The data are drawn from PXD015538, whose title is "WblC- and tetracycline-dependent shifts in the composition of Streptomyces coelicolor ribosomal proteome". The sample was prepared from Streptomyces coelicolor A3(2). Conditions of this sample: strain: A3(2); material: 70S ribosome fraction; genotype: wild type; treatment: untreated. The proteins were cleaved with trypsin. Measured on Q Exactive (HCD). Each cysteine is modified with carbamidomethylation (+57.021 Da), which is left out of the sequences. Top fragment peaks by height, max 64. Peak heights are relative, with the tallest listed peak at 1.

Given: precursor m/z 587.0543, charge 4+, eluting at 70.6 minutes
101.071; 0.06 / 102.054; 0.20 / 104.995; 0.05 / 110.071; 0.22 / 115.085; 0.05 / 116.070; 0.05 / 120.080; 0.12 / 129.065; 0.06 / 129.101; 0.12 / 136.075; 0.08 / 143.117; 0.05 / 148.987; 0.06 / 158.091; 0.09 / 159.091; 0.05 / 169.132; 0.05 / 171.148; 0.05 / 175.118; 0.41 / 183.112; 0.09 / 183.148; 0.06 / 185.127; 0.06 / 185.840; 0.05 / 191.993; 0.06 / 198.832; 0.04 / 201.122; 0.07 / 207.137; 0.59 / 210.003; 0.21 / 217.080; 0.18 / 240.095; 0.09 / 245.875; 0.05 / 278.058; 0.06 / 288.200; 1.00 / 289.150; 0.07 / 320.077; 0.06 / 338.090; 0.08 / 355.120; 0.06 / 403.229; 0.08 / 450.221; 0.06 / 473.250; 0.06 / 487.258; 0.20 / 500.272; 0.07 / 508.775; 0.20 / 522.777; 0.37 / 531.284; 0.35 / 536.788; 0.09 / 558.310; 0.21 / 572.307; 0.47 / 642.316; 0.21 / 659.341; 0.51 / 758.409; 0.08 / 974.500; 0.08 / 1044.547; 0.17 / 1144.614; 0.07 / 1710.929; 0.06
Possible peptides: {"APKRDEYLAVVTDEVQQDLR": "fairly high, 90%"}
Elemental formula: C101H165N29O35
Cleavages seen: 9 of 19
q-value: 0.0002
From protein: GTP pyrophosphokinase (relA, P52560)
Position in protein: 308-327
Observed mass: 2344.188 Da
Order not fixed by the main ion series: A1-L8, V11-E14
Ions assigned:
101.071; 0.06 imm(Q) / 102.054; 0.20 imm(E) / 104.995; 0.05 ? / 110.071; 0.22 ? / 115.085; 0.05 ? / 116.070; 0.05 ? / 120.080; 0.12 ? / 129.065; 0.06 ? / 129.101; 0.12 ? / 136.075; 0.08 imm(Y) / 143.117; 0.05 ? / 148.987; 0.06 ? / 158.091; 0.09 y1-NH3 / 159.091; 0.05 ? / 169.132; 0.05 ? / 171.148; 0.05 ? / 175.118; 0.41 y1 / 183.112; 0.09 internal VT-H2O / 183.148; 0.06 ? / 185.127; 0.06 internal LA / 185.840; 0.05 ? / 191.993; 0.06 ? / 198.832; 0.04 ? / 201.122; 0.07 internal VT / 207.137; 0.59 ? / 210.003; 0.21 ? / 217.080; 0.18 internal TD / 240.095; 0.09 ? / 245.875; 0.05 ? / 278.058; 0.06 ? / 288.200; 1.00 y2 / 289.150; 0.07 ? / 320.077; 0.06 ? / 338.090; 0.08 ? / 355.120; 0.06 ? / 403.229; 0.08 y3 / 450.221; 0.06 ? / 473.250; 0.06 ? / 487.258; 0.20 b8++ / 500.272; 0.07 ? / 508.775; 0.20 ? / 522.777; 0.37 b9++ / 531.284; 0.35 y4 / 536.788; 0.09 ? / 558.310; 0.21 ? / 572.307; 0.47 b10++ / 642.316; 0.21 y5-NH3 / 659.341; 0.51 y5 / 758.409; 0.08 y6 / 974.500; 0.08 ? / 1044.547; 0.17 b9 / 1144.614; 0.07 ? / 1710.929; 0.06 ?